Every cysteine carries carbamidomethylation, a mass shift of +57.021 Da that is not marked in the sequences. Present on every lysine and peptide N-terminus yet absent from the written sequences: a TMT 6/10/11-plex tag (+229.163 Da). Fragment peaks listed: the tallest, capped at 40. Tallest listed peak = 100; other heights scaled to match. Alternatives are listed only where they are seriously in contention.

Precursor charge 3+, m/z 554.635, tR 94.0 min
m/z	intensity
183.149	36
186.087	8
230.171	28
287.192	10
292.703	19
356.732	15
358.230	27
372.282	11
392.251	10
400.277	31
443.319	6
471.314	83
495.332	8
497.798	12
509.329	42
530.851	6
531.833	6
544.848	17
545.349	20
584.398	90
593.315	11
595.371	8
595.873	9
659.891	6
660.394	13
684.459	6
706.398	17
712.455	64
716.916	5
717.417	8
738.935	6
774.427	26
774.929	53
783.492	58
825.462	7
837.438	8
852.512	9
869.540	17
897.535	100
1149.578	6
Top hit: AYELMLGFYGIR, probability 90%
PTMs: only the fixed ones | Elemental formula: C76[13C]4H121N16[15N]O19S | Theoretical neutral mass: 1660.8850 Da | Explained intensity: 8% | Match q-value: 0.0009 | From protein: Opioid growth factor receptor (OGFR, Q9NZT2) | Protein positions: 170-181 | Organism: Homo sapiens | Measured neutral mass: 1660.883 Da
Fragment assignments:
183.149	36	unassigned
186.087	8	unassigned
230.171	28	intact tag
287.192	10	unassigned
292.703	19	unassigned
356.732	15	unassigned
358.230	27	unassigned
372.282	11	unassigned
392.251	10	unassigned
400.277	31	unassigned
443.319	6	unassigned
471.314	83	unassigned
495.332	8	unassigned
497.798	12	unassigned
509.329	42	unassigned
530.851	6	unassigned
531.833	6	unassigned
544.848	17	unassigned
545.349	20	unassigned
584.398	90	unassigned
593.315	11	b3
595.371	8	unassigned
595.873	9	unassigned
659.891	6	unassigned
660.394	13	unassigned
684.459	6	unassigned
706.398	17	b4
712.455	64	unassigned
716.916	5	unassigned
717.417	8	unassigned
738.935	6	unassigned
774.427	26	unassigned
774.929	53	unassigned
783.492	58	unassigned
825.462	7	y7
837.438	8	b5
852.512	9	unassigned
869.540	17	unassigned
897.535	100	unassigned
1149.578	6	unassigned

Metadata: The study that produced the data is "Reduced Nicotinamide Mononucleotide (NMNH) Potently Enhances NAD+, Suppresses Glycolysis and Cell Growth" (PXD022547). This one is from Homo sapiens. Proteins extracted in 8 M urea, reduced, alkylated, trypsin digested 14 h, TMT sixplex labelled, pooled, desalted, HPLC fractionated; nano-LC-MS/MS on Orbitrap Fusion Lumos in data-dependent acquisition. Conditions of this sample: material: cultured cells. Cleavage enzyme: trypsin. Instrument and fragmentation method: Orbitrap Fusion Lumos, HCD.